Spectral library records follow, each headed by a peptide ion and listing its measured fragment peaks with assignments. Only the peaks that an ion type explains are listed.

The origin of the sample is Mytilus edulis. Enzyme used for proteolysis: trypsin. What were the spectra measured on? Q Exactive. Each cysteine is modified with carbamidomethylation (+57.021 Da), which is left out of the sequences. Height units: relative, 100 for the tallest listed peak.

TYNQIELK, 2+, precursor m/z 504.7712
74.060   15 (a1)
84.045   13 (E-H2O immonium)
84.081   20 (K-NH3 immonium)
86.097   62 (L/I immonium)
87.055   8 (N immonium)
101.071   17 (Q immonium)
102.055   7 (E immonium)
129.102   34 (y1-H2O)
130.086   14 (y1-NH3)
136.075   33 (Y immonium)
147.112   23 (y1)
237.122   100 (a2)
260.195   13 (y2)
265.116   7 (b2)
356.191   13 (internal-NQI)
371.230   10 (y3-H2O)
485.234   11 (internal-NQIE)
502.319   8 (y4)
744.422   27 (y6)
Confidence in the match: 98%